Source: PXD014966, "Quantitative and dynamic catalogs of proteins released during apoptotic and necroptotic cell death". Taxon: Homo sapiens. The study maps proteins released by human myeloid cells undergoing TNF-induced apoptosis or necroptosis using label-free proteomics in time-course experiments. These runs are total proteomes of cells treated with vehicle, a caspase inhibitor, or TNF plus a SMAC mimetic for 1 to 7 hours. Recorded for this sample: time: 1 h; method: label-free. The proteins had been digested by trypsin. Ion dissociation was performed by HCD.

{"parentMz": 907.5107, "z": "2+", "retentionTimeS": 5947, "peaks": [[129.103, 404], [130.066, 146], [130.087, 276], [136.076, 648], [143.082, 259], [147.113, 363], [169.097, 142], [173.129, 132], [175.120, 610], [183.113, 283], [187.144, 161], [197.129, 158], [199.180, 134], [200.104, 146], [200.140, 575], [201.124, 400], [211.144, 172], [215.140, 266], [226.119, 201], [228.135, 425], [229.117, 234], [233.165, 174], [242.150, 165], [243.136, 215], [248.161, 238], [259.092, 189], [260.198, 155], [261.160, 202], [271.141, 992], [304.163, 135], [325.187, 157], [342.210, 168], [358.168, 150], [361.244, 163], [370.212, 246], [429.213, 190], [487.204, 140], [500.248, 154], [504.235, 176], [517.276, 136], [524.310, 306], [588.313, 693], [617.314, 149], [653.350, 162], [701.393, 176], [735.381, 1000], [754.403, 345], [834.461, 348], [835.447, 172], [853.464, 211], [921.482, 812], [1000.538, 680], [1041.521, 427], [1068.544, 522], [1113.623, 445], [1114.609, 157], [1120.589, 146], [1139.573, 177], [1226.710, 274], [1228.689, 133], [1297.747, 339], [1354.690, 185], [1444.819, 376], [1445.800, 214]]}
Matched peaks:
147.113 y1
248.161 y2
361.244 y3
524.310 y4
653.350 y5
754.403 y6
853.464 y7
1000.538 y8
1113.623 y9
1226.710 y10
1297.747 y11
1444.819 y12
143.082 b2
271.141 b3
370.212 b4
517.276 b5
588.313 b6
701.393 b7
129.103 y1-18
130.087 y1-17
835.447 y7-18
500.248 b5-17
173.129 int. VT-28
183.113 int. VT-18
187.144 int. LT-28
197.129 int. LT-18
200.104 int. AQ
200.140 int. QV-28
201.124 int. VT
215.140 int. LT
228.135 int. QV
233.165 int. LF-28
261.160 int. LF
136.076 Y immonium
Suggested sequence: AAQVFALLFVTEYLTK
Assignment confidence: 99%
Alternatives: none
Calculated mass: 1813.0026 Da
Mass error: +2.4 ppm
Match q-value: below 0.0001
Neutral mass: 1813.007 Da